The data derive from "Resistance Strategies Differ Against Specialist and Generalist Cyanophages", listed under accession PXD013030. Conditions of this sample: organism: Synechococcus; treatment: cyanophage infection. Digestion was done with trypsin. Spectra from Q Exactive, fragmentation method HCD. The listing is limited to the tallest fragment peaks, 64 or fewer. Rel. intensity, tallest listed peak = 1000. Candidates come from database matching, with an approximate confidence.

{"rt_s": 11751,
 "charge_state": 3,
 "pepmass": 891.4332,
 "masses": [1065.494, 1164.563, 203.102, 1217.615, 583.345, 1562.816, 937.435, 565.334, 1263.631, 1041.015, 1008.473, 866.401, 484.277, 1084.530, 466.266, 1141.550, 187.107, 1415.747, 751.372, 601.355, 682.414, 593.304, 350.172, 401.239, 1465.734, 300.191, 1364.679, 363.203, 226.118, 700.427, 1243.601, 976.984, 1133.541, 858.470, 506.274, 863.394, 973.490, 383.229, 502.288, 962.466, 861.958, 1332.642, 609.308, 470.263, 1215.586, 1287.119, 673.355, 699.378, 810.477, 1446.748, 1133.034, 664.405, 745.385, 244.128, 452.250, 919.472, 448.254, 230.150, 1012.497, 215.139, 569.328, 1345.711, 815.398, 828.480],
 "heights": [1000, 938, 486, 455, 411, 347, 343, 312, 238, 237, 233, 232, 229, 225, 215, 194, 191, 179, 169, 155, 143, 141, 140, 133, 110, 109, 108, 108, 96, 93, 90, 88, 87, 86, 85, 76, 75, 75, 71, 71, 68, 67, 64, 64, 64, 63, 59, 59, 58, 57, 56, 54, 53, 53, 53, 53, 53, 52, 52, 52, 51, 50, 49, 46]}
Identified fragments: 745.385 [y6]; 858.470 [y7]; 973.490 [y8]; 1217.615 [y10]; 609.308 [y10^2]; 1345.711 [y11]; 673.355 [y11^2]; 1446.748 [y12]; 861.958 [y14^2]; 919.472 [y15^2]; 976.984 [y16^2]; 1012.497 [y17^2]; 1041.015 [y18^2]; 1084.530 [y19^2]; 1141.550 [y20^2]; 1243.601 [y22^2]; 1287.119 [y23^2]; 187.107 [b2]; 244.128 [b3]; 1133.034 [y20-NH3^2]; 226.118 [b3-H2O]; 1133.541 [y20-NH3^2 13C]
Sequences that fit: {"VSGFNSGADDYLTKPFDLEELQAR": 0.99}
Mods: none | Molecular formula: C118H178N30O41 | Share of listed intensity explained: 24% | Order not fixed by the main ion series: Y11-L12, P15-F16, E19-R24